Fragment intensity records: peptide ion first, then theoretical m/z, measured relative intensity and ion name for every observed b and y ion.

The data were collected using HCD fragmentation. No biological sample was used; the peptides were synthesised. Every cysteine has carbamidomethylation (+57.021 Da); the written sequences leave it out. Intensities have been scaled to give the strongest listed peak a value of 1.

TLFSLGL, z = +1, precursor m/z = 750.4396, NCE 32
215.139 1.00 (b2)
362.207 0.31 (b3)
449.239 0.30 (b4)
189.123 0.18 (y2)
302.207 0.18 (y3)
389.239 0.07 (y4)
536.308 0.05 (y5)
562.324 0.05 (b5)
619.345 0.04 (b6)
132.102 0.03 (y1)

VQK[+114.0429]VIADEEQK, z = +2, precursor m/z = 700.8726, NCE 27
832.405 1.00 (y7)
931.473 0.94 (y8)
1173.611 0.85 (y9)
719.321 0.70 (y6)
470.272 0.60 (b3)
587.309 0.58 (y9++)
228.134 0.42 (b2)
569.341 0.30 (b4)
651.338 0.28 (y10++)
648.284 0.24 (y5)
682.425 0.22 (b5)
533.257 0.18 (y4)
275.171 0.12 (y2)
753.462 0.10 (b6)
147.113 0.07 (y1)
1126.574 0.07 (b9)
404.214 0.06 (y3)
868.489 0.06 (b7)
997.531 0.04 (b8)
1254.632 0.04 (b10)

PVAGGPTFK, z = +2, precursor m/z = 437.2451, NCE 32
677.362 1.00 (y7)
776.430 0.36 (y8)
606.325 0.25 (y6)
197.128 0.23 (b2)
147.113 0.13 (y1)
294.181 0.12 (y2)
492.282 0.12 (y4)
549.303 0.12 (y5)
268.166 0.05 (b3)
382.208 0.03 (b5)
395.229 0.02 (y3)
580.309 0.02 (b7)
325.187 0.01 (b4)

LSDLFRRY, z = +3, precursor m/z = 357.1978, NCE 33
478.751 1.00 (y7++)
377.722 0.76 (y5++)
201.123 0.17 (b2)
435.235 0.13 (y6++)
338.182 0.07 (y2)
316.150 0.05 (b3)
182.081 0.03 (y1)
321.180 0.02 (y4++)
641.352 0.02 (y4)
247.645 0.01 (y3++)

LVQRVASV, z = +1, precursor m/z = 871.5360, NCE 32
497.319 1.00 (b4)
754.457 0.37 (b7)
341.218 0.29 (b3)
596.388 0.25 (b5)
531.325 0.22 (y5)
667.425 0.22 (b6)
659.383 0.19 (y6)
213.160 0.15 (b2)
758.452 0.06 (y7)
205.118 0.03 (y2)

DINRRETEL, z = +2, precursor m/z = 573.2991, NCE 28
515.786 1.00 (y8++)
507.752 0.23 (b8++)
392.707 0.10 (b6++)
459.244 0.10 (y7++)
132.102 0.04 (y1)
443.230 0.04 (b7++)
229.118 0.03 (b2)
328.185 0.03 (b5++)
647.336 0.03 (y5)
402.222 0.02 (y6++)
261.145 0.01 (y2)

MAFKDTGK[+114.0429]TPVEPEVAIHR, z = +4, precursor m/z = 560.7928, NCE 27
573.817 1.00 (y10++)
821.463 0.97 (y7)
411.235 0.83 (y7++)
496.299 0.72 (y4)
595.367 0.40 (y5)
624.341 0.36 (y11++)
710.350 0.30 (b12++)
950.505 0.30 (y8)
425.262 0.28 (y3)
703.708 0.27 (y18+++)
203.085 0.25 (b2)
382.880 0.24 (y10+++)
680.029 0.24 (y17+++)
312.178 0.23 (y2)
823.398 0.21 (b14++)
547.769 0.18 (b9++)
724.410 0.17 (y6)
645.829 0.14 (b11++)
593.275 0.13 (b5)
475.756 0.12 (y8++)
298.187 0.11 (y5++)
497.245 0.11 (b8++)
1094.530 0.11 (b9)
175.119 0.09 (y1)
416.563 0.08 (y11+++)
751.344 0.08 (b7)
993.482 0.08 (b8)
881.958 0.07 (y15++)
248.653 0.06 (y4++)
694.323 0.06 (b6)
473.903 0.05 (b12+++)

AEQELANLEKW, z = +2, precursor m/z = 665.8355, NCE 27
760.399 1.00 (y6)
1002.525 0.77 (y8)
333.192 0.72 (y2)
873.483 0.69 (y7)
201.087 0.62 (b2)
689.362 0.53 (y5)
1130.584 0.53 (y9)
329.146 0.40 (b3)
458.188 0.40 (b4)
205.097 0.36 (y1)
462.235 0.29 (y3)
571.272 0.25 (b5)
575.319 0.25 (y4)
565.796 0.23 (y9++)
869.436 0.20 (b8)
642.309 0.18 (b6)
998.479 0.17 (b9)
756.352 0.10 (b7)
1126.574 0.05 (b10)
630.317 0.03 (y10++)
437.245 0.02 (y7++)